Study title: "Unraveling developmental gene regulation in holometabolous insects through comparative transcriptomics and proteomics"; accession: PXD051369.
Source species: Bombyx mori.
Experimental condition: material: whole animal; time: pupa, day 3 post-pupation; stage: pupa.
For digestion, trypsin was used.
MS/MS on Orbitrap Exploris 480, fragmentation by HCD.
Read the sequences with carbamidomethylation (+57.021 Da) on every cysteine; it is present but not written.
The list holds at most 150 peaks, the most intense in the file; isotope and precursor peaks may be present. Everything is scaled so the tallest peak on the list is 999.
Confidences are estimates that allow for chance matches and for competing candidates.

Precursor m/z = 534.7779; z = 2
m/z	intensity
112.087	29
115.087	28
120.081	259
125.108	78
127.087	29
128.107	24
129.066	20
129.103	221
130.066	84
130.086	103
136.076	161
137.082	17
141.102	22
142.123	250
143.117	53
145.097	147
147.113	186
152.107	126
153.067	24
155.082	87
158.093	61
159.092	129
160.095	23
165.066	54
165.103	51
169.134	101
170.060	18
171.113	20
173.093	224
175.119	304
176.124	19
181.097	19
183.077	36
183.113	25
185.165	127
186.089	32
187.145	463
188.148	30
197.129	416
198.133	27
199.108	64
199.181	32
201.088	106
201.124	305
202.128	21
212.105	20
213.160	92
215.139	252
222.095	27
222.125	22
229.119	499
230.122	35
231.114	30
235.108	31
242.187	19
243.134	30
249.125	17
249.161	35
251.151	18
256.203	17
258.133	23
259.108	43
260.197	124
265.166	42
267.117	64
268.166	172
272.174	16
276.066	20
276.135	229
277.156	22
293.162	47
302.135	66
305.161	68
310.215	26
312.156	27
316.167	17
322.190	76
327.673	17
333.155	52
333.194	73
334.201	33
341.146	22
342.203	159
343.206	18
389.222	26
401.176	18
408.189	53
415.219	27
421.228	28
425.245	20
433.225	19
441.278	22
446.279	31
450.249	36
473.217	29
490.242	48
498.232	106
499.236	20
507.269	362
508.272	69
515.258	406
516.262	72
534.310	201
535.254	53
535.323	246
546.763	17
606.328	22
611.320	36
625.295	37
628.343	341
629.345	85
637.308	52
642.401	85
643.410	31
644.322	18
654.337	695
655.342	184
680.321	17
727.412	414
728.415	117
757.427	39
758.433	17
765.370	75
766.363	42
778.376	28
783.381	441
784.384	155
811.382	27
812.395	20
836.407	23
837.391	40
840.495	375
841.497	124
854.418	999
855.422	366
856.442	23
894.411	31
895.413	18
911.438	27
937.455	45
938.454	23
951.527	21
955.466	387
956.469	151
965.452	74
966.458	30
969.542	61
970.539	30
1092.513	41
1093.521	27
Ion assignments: 175.119 -> y1 | 322.190 -> y2 | 450.249 -> y3 | 507.269 -> y4 | 654.337 -> y5 | 327.673 -> y5++ | 783.381 -> y6 | 854.418 -> y7 | 955.466 -> y8 | 215.139 -> b2 | 415.219 -> b4 | 158.093 -> y1-NH3 | 305.161 -> y2-NH3 | 433.225 -> y3-NH3 | 490.242 -> y4-NH3 | 637.308 -> y5-NH3 | 765.370 -> y6-H2O | 836.407 -> y7-H2O | 837.391 -> y7-NH3 | 937.455 -> y8-H2O | 197.129 -> b2-H2O | 268.166 -> b3-H2O | 187.145 -> a2 | 145.097 -> int TA-CO | 155.082 -> int TA-H2O | 173.093 -> int TA | 183.077 -> int AE-H2O | 186.089 -> int GQ | 201.088 -> int AE | 276.135 -> int QF | 302.135 -> int TAE | 333.155 -> int FGQ | 112.087 -> imm. R-NH3 | 120.081 -> imm. F | 176.124 -> y1 iso1 | 188.148 -> a2 iso1 | 198.133 -> b2-H2O iso1 | 508.272 -> y4 iso1 | 655.342 -> y5 iso1 | 784.384 -> y6 iso1 | 855.422 -> y7 iso1 | 938.454 -> y8-H2O iso1 | 956.469 -> y8 iso1
Candidate: LTAEFGQFR
Match confidence: near certain
Mods: none
Theoretical neutral mass: 1067.5400 Da
Error: +1.2 ppm
Share of listed intensity explained: 49%
Backbone bonds with an ion: 8 of 8
Taxon: Bombyx mori
Measured neutral mass: 1067.541 Da
Looks chimeric with: VEIVLPNER (2+, m/z 534.81): 229.119 -> b2 | 342.203 -> b3 | 515.258 -> y4 | 628.343 -> y5 | 727.412 -> y6 | 840.495 -> y7 | 969.542 -> y8